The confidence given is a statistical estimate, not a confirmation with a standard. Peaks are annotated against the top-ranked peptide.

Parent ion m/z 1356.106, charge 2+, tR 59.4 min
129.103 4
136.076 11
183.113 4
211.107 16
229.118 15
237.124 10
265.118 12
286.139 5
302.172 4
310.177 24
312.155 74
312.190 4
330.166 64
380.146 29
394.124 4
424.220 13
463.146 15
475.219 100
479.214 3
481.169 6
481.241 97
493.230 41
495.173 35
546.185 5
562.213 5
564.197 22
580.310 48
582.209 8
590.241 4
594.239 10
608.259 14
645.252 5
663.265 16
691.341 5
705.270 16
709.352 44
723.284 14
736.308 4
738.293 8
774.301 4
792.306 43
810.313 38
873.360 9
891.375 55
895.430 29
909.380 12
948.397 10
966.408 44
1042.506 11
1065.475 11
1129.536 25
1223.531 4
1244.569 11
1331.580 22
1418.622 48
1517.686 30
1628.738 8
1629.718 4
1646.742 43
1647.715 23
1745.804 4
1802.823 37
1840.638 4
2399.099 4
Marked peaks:
mz,ion
129.103,y1-H2O
136.076,imm(Y)
211.107,b2-H2O
229.118,b2
237.124,TY-CO internal
265.118,TY internal
286.139,GVE internal
302.172,a3
310.177,y2
312.155,b3-H2O
330.166,b3
380.146,TYD internal
394.124,YDD internal
424.220,y3
475.219,b4-H2O
479.214,VTYD internal
481.241,y4
493.230,b4
495.173,TYDD internal
580.310,y5
590.241,b5-H2O
608.259,b5
691.341,y6-H2O
705.270,b6-H2O
709.352,y6
723.284,b6
792.306,b7-H2O
810.313,b7
891.375,b8-H2O
895.430,y7
909.380,b8
948.397,b9-H2O
966.408,b9
1042.506,y8
1065.475,b10
1129.536,y9
1244.569,y10
1331.580,y11
1418.622,y12
1517.686,y13
1628.738,y14-H2O
1629.718,y14-NH3
1646.742,y14
1745.804,y15
1802.823,y16
Sequence: (+42.01)-SVTYDDSVGVEVSSDSFWEVGNYK
Confidence: secure
Other possibilities: nothing close
Calculated monoisotopic mass: 2710.1922 Da | Intensity explained: 88% | Taxon: Homo sapiens | Order not fixed by the main ion series: S1-V2, Y23-K24

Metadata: The origin of the sample is Homo sapiens. The protein sample was treated with trypsin for digestion. Tandem mass spectra were obtained by HCD.